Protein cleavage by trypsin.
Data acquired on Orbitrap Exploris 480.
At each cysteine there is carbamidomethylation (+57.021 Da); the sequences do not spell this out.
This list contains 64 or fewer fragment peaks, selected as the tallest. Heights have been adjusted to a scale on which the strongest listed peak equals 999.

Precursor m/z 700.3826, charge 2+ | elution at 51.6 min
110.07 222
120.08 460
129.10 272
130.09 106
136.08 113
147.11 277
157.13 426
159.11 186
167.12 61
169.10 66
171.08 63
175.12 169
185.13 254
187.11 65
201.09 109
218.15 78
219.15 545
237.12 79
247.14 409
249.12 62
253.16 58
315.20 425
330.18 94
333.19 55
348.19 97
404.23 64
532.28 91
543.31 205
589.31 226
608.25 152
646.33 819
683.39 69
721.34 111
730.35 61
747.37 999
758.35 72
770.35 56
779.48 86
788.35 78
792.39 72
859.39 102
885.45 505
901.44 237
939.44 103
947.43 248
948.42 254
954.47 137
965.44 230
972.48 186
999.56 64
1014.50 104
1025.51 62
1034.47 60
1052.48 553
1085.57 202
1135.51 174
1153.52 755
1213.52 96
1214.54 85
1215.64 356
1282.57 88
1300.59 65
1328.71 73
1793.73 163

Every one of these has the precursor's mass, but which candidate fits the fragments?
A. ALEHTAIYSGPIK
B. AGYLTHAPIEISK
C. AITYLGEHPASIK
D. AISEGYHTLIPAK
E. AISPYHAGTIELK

Option D: AISEGYHTLIPAK. The b and y ion matches total 4 for A, 2 for B, 5 for C, 12 for D and 5 for E.

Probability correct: 0.99
Ion assignments: 110.07: imm. H | 129.10: y_1-H2O | 130.09: y_1-NH3 | 136.08: imm. Y | 147.11: y_1 | 157.13: a_2 | 167.12: b_2-H2O | 185.13: b_2 | 218.15: y_2 | 315.20: y_3 | 730.35: a_7 | 758.35: b_7 | 779.48: y_7 | 859.39: b_8 | 954.47: b_9-H2O | 972.48: b_9 | 999.56: y_9 | 1085.57: b_10 | 1215.64: y_11 | 1328.71: y_12